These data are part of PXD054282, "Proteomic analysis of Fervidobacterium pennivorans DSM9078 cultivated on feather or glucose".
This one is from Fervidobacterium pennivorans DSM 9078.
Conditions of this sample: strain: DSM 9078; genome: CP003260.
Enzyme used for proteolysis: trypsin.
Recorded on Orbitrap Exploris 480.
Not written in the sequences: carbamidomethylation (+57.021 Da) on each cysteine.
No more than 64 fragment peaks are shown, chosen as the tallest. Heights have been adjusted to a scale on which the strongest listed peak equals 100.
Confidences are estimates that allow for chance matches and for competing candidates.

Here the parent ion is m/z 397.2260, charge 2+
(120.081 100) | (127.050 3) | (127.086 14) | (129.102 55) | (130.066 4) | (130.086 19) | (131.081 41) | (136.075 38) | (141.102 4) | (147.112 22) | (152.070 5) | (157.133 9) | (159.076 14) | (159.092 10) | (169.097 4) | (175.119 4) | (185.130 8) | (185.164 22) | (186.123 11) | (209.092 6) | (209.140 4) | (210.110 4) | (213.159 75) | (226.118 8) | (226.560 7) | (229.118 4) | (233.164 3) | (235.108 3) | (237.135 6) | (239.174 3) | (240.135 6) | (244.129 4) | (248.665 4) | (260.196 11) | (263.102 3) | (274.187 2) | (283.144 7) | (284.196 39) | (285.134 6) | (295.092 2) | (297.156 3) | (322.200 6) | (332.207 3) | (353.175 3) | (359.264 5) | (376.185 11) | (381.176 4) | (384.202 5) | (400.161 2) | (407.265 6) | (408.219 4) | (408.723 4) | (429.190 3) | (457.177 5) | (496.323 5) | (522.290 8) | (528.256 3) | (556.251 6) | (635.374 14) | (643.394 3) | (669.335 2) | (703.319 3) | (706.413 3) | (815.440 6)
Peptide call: SALDFIK (99%)
Explained intensity: 43% | Cleavages seen: 6 of 6 | Observed mass: 792.437 Da
Fragment ions:
(120.081 100) <immonium F> | (127.050 3) <none> | (127.086 14) <none> | (129.102 55) <y1-H2O> | (130.066 4) <none> | (130.086 19) <y1-NH3> | (131.081 41) <a2> | (136.075 38) <none> | (141.102 4) <none> | (147.112 22) <y1> | (152.070 5) <none> | (157.133 9) <none> | (159.076 14) <b2> | (159.092 10) <none> | (169.097 4) <none> | (175.119 4) <none> | (185.130 8) <none> | (185.164 22) <none> | (186.123 11) <none> | (209.092 6) <none> | (209.140 4) <none> | (210.110 4) <none> | (213.159 75) <none> | (226.118 8) <none> | (226.560 7) <none> | (229.118 4) <none> | (233.164 3) <none> | (235.108 3) <none> | (237.135 6) <none> | (239.174 3) <none> | (240.135 6) <none> | (244.129 4) <none> | (248.665 4) <none> | (260.196 11) <y2> | (263.102 3) <none> | (274.187 2) <none> | (283.144 7) <none> | (284.196 39) <none> | (285.134 6) <none> | (295.092 2) <none> | (297.156 3) <none> | (322.200 6) <none> | (332.207 3) <none> | (353.175 3) <none> | (359.264 5) <none> | (376.185 11) <int. LDF> | (381.176 4) <none> | (384.202 5) <none> | (400.161 2) <none> | (407.265 6) <y3> | (408.219 4) <none> | (408.723 4) <none> | (429.190 3) <none> | (457.177 5) <none> | (496.323 5) <none> | (522.290 8) <y4> | (528.256 3) <none> | (556.251 6) <none> | (635.374 14) <y5> | (643.394 3) <none> | (669.335 2) <none> | (703.319 3) <none> | (706.413 3) <y6> | (815.440 6) <none>